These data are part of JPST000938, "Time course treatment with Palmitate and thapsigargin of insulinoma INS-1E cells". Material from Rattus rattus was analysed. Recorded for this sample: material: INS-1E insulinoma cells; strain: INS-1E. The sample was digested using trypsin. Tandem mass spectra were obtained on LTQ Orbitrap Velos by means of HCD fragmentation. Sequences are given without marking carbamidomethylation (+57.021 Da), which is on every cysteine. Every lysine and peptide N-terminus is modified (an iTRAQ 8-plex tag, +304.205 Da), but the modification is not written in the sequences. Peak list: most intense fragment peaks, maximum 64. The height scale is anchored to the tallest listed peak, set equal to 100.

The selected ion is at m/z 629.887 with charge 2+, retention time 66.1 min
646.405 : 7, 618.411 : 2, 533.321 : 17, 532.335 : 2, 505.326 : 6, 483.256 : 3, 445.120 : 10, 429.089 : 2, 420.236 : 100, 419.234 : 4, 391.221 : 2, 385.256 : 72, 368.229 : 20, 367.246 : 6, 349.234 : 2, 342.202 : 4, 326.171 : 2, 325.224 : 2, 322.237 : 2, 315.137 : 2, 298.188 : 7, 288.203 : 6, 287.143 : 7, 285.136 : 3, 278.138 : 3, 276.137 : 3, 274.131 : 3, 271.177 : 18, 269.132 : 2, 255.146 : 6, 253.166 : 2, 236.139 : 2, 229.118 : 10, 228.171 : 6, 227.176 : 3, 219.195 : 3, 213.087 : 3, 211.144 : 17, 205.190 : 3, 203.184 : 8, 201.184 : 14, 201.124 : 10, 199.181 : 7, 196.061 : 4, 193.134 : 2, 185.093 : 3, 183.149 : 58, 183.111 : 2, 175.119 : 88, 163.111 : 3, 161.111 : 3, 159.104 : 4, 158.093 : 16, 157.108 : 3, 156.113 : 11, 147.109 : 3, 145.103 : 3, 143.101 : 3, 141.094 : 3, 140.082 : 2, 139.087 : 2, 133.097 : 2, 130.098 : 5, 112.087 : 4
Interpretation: DILIDPIR
Estimated probability: 0.99
Theoretical neutral mass: 1257.7599 Da
Matched intensity: 76%
Cleavages seen: 6 of 7
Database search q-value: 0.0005
Protein match: ATP-dependent RNA helicase DDX42 (Ddx42, A0A8I5ZLP6)
Position in protein: 505-512
Order not fixed by the main ion series: I4-D5
Peak assignments: y1 175.119, y2 288.203, y3 385.256, b1 420.236, b2 533.321, b3 646.405, y1-18 157.108, y1-17 158.093, y2-17 271.177, y3-18 367.246, y3-17 368.229, y4-17 483.256, a2 505.326, a3 618.411, int. PI-28 183.149, int. DP-28 185.093, int. IL-28 199.181, int. ID-28 201.124, int. PI 211.144, int. DP 213.087, int. IL 227.176, int. ID 229.118, int. IDP 326.171, int. LID 342.202, Imm-R-17 112.087